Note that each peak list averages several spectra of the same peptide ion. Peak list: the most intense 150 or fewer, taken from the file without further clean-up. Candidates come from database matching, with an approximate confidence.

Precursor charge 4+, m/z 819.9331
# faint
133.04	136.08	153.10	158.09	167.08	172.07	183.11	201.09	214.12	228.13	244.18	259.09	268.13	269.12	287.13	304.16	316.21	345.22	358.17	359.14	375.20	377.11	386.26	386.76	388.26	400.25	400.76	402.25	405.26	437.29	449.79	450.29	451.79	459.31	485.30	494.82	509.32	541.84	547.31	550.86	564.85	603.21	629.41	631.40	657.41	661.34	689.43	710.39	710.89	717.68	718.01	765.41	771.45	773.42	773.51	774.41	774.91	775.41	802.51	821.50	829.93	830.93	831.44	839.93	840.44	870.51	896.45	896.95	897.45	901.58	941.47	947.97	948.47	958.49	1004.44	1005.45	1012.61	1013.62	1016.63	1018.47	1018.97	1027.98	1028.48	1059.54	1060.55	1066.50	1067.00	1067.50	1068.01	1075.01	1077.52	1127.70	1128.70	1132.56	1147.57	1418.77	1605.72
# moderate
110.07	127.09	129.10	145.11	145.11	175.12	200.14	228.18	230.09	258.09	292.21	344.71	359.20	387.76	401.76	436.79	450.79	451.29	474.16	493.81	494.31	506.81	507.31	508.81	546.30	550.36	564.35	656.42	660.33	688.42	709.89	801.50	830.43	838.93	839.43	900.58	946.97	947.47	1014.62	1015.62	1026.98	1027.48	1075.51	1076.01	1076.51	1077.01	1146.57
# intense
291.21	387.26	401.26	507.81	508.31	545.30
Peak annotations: [(175.12, "y1"), (304.16, "y2"), (375.20, "y3"), (545.30, "y5"), (660.33, "y6"), (773.42, "y7"), (830.43, "y8"), (958.49, "y9"), (1059.54, "y10"), (1146.57, "y11"), (1418.77, "y12"), (709.89, "y12^2"), (774.41, "y13^2"), (838.93, "y14^2"), (896.45, "y15^2"), (946.97, "y16^2"), (1026.98, "y17^2"), (1075.51, "y18^2"), (244.18, "b1"), (359.20, "b2"), (631.40, "b3"), (316.21, "b3^2"), (688.42, "b4"), (344.71, "b4^2"), (801.50, "b5"), (401.26, "b5^2"), (900.58, "b6"), (450.79, "b6^2"), (1014.62, "b7"), (507.81, "b7^2"), (1127.70, "b8"), (564.35, "b8^2"), (158.09, "y1-NH3"), (287.13, "y2-NH3"), (358.17, "y3-NH3"), (941.47, "y9-NH3"), (765.41, "y13-H2O^2"), (829.93, "y14-H2O^2"), (1018.47, "y17-NH3^2"), (1066.50, "y18-H2O^2"), (1067.00, "y18-NH3^2"), (773.51, "a5"), (200.14, "internal NI-CO"), (201.09, "internal AE"), (214.12, "internal VN"), (228.13, "internal NI"), (230.09, "internal PC(cam)-CO"), (258.09, "internal PC(cam)"), (259.09, "internal EE"), (359.14, "internal PC(cam)T"), (377.11, "internal C(cam)TD"), (474.16, "internal PC(cam)TD"), (603.21, "internal PC(cam)TDE"), (133.04, "immonium C(cam)"), (145.11, "whole tag"), (345.22, "b4^2 isotope"), (401.76, "b5^2 isotope"), (402.25, "b5^2 2nd isotope"), (451.29, "b6^2 isotope"), (451.79, "b6^2 2nd isotope"), (508.31, "b7^2 isotope"), (508.81, "b7^2 2nd isotope"), (509.32, "b7^2 3rd isotope"), (546.30, "y5 isotope"), (547.31, "y5 2nd isotope"), (564.85, "b8^2 isotope"), (661.34, "y6 isotope"), (689.43, "b4 isotope"), (710.39, "y12^2 isotope"), (710.89, "y12^2 2nd isotope"), (774.91, "y13^2 isotope"), (775.41, "y13^2 2nd isotope"), (802.51, "b5 isotope"), (831.44, "y8 isotope"), (839.43, "y14^2 isotope"), (839.93, "y14^2 2nd isotope"), (840.44, "y14^2 3rd isotope"), (896.95, "y15^2 isotope"), (897.45, "y15^2 2nd isotope"), (901.58, "b6 isotope"), (947.47, "y16^2 isotope"), (947.97, "y16^2 2nd isotope"), (948.47, "y16^2 3rd isotope"), (1015.62, "b7 isotope"), (1016.63, "b7 2nd isotope"), (1018.97, "y17-NH3^2 isotope"), (1027.48, "y17^2 isotope"), (1027.98, "y17^2 2nd isotope"), (1028.48, "y17^2 3rd isotope"), (1060.55, "y10 isotope"), (1067.50, "y18-NH3^2 isotope"), (1068.01, "y18-NH3^2 2nd isotope"), (1076.01, "y18^2 isotope"), (1076.51, "y18^2 2nd isotope"), (1077.01, "y18^2 3rd isotope"), (1128.70, "b8 isotope"), (1147.57, "y11 isotope")]
Assignment: (itraq4)-VDK(itraq4)GLVNIPC(cam)TDEEK(itraq4)STQGLDGLAER
Estimated confidence: 99%
Formula: C130[13C]9H234N37[15N]3O48S
Calculated monoisotopic mass: 3275.7033 Da
Intensity explained: 72%
Protein match: Fructose-bisphosphate aldolase (FBPA, Q7KQL9)
Protein positions: 114-139

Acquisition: This sample is of Plasmodium falciparum origin. The method of fragmentation was HCD.